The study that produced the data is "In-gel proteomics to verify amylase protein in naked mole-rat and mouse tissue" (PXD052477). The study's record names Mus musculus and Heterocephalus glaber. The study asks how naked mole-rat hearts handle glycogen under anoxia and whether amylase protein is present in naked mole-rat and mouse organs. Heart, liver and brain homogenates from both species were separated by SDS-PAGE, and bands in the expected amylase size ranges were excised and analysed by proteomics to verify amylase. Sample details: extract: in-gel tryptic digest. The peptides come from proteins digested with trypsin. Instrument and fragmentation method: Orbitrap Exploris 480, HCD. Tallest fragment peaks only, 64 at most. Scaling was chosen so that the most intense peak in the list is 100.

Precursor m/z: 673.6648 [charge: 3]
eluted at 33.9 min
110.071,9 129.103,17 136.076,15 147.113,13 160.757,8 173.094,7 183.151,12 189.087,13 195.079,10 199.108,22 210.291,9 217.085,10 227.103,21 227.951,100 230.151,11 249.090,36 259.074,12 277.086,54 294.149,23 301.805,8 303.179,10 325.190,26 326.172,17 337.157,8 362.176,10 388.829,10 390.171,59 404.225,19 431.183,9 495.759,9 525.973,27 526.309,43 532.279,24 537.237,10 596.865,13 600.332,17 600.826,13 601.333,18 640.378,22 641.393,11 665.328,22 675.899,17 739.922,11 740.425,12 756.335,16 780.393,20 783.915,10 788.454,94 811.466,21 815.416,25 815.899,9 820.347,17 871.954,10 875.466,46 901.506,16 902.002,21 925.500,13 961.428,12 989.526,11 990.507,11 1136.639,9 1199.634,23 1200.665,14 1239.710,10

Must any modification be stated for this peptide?
Yes - oxidation on M1 and oxidation on M16.

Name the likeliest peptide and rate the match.
  M[+15.9949]EIATEEPLNPIKQDM[+15.9949]K (very high, 99%)

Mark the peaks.
129.103 y1-H2O, 147.113 y1, 230.151 y2-CH4SO, 249.090 a2, 259.074 b2-H2O, 277.086 b2, 294.149 y2, 325.190 int PLN, 326.172 b3-CH4SO, 362.176 a3, 390.171 b3, 537.237 y4, 600.332 y10(2+), 601.333 y5-CH4SO, 665.328 y5, 811.466 y7-CH4SO, 815.416 y14(2+), 820.347 b7, 871.954 y15(2+), 875.466 y7, 989.526 y8, 1199.634 y10

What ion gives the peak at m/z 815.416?
m/z 815.416 is assigned as y14(2+), that is, the last 14 residues (ATEEPLNPIKQDMK), charge 2+.